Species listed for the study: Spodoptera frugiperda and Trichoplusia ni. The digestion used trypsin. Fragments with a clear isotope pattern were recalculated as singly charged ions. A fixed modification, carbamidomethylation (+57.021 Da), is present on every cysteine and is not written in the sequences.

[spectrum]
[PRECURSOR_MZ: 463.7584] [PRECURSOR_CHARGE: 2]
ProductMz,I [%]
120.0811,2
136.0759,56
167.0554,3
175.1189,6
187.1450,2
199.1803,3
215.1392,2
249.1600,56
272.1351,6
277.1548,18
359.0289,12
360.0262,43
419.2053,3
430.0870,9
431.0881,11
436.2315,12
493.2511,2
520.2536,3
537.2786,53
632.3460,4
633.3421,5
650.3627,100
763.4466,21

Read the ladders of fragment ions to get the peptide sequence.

The 2+ precursor at m/z 463.7584 corresponds to a neutral mass of 925.502 Da.

Series: y; read from: C-terminus; start: water plus a proton (19.018):
y1 175.1189: +156.1011 = R
y3 436.2315: +261.1126 = a gap that may be F + N (this step gives no order)
y4 537.2786: +101.0471 = T
y5 650.3627: +113.0841 = L/I
y6 763.4466: +113.0839 = L/I
The gap from the last y ion to the whole peptide (MH+) is 163.06, which corresponds to Y

Result: YLLT(261.1126 Da)R, incomplete where a mass is shown. Read L as L or I.

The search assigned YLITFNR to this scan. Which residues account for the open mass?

261.1126: FN, 261.111 by calculation
The peptide's calculated mass is 925.502 Da.

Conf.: 0.99
Identified fragments: 650.36: y5, 249.16: a2, 136.08: imm(Y), 537.28: y4, 763.45: y6, 277.15: b2, 436.23: y3, 272.14: y2-NH3, 175.12: y1, 633.34: y5-NH3, 632.35: y5-H2O, 520.25: y4-NH3, 419.21: y3-NH3, 120.08: imm(F), 215.14: internal IT, 187.15: internal IT-CO